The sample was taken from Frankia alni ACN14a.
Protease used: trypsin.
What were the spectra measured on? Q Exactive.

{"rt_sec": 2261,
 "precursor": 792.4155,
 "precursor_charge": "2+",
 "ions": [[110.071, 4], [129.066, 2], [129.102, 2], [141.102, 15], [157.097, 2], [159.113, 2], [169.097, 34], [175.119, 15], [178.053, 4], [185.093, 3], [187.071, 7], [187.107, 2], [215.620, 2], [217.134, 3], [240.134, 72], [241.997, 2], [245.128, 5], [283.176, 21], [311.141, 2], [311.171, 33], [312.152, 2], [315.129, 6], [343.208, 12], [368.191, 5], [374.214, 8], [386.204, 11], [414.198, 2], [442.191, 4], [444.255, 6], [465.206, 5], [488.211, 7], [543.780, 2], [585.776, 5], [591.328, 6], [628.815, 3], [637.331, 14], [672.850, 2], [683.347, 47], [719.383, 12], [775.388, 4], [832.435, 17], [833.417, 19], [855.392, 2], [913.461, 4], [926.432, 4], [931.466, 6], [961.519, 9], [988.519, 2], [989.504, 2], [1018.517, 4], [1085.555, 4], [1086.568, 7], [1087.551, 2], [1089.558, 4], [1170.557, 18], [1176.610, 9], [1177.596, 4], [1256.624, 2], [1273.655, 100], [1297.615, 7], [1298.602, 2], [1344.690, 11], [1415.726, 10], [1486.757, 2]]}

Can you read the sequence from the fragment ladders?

The neutral mass is 1582.816 Da for the 2+ precursor at m/z 792.4155.

y series from the C-terminal end, starting value H2O + H+ (19.018):
y1 175.119: +156.101 = R
y3 343.208: +168.089 = possibly A + P
y4 444.255: +101.047 = T
y5 591.328: +147.073 = F
y6 719.383: +128.055 = Q
y8 961.519: +242.136 = possibly E + L/I, or K + N
y9 1089.558: +128.039 = Q
y10 1176.610: +87.052 = S
y11 1273.655: +97.045 = P
y12 1344.690: +71.035 = A
y13 1415.726: +71.036 = A
y14 1486.757: +71.031 = A
Difference between MH+ and the last y ion: 97.07 = P

The b ladder begins at 1.007 (a proton) and is read from the N-terminus:
b2 169.097: +168.090 = possibly A + P
b3 240.134: +71.037 = A
b4 311.171: +71.037 = A

That gives PAAAPSQ{242.136}QFT{168.089}R; these steps do not settle the rest.

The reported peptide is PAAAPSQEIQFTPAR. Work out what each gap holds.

242.136: EI, 242.127 by calculation
168.089: PA, 168.090 by calculation
Whole peptide: calculated 1582.810 Da, measured 1582.816.

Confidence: 99%
Interpreted peaks:
ion	m/z
y1	175.119
y3	343.208
y4	444.255
y5	591.328
y6	719.383
y8	961.519
y9	1089.558
y10	1176.610
y11	1273.655
y11++	637.331
y12	1344.690
y12++	672.850
y13	1415.726
y14	1486.757
b2	169.097
b3	240.134
b4	311.171
y11-NH3	1256.624
y11-NH3++	628.815
a2	141.102
a4	283.176
int(PS-CO)	157.097
int(PS)	185.093
int(PSQE)	442.191